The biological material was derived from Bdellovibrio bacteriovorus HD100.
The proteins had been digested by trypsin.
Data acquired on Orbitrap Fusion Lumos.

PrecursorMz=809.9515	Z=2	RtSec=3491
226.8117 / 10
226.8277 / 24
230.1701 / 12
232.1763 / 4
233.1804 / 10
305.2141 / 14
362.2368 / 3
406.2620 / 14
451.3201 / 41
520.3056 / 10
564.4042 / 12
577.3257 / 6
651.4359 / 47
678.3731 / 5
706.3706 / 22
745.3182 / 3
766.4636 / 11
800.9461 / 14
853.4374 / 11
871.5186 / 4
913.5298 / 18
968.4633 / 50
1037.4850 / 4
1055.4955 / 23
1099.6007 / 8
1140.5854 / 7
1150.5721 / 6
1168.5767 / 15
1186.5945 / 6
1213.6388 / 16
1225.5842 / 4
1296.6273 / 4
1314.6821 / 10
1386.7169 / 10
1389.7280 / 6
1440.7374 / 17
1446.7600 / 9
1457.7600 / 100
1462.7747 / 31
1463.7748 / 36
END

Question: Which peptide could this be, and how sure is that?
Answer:
  (tmtpro)-TNGEFDSLK(tmtpro), probability 99%

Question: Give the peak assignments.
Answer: 451.32: y1, 564.40: y2, 651.44: y3, 766.46: y4, 913.53: y5, 1099.60: y7, 1213.64: y8, 406.26: b1, 520.31: b2, 577.33: b3, 706.37: b4, 853.44: b5, 968.46: b6, 1055.50: b7, 1168.58: b8, 1037.49: b7-H2O, 1150.57: b8-H2O, 678.37: a4, 1140.59: a8, 800.95: precursor-H2O^2+, 305.21: intact tag